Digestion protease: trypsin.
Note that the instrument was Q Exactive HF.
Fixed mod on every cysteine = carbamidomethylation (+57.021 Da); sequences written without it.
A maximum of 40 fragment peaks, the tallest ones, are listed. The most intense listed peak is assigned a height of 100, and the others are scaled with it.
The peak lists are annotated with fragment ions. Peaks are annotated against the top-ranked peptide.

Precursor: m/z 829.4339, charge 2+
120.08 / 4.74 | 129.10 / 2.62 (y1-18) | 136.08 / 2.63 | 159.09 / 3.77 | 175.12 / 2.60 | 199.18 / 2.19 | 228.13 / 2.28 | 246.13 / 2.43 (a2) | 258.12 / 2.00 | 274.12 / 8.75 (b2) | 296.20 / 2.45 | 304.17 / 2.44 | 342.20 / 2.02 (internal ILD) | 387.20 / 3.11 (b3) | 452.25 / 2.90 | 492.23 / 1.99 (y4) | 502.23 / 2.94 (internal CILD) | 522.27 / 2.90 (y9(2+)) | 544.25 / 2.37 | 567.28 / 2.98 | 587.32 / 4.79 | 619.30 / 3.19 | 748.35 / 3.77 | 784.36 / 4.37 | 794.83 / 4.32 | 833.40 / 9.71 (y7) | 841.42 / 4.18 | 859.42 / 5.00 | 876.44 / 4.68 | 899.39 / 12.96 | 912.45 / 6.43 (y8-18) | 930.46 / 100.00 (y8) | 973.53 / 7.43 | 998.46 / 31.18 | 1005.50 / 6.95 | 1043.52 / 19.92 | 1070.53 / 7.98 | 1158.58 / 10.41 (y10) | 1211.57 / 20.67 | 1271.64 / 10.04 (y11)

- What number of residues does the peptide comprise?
  The peptide is 14 residues long.

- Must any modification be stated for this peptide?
  The answer is no.

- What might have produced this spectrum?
  LCILDLPPLMSEEK
Certainty: secure

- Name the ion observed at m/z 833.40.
  Assignment for m/z 833.40: y7, i.e. the last 7 residues (PLMSEEK), charge 1+.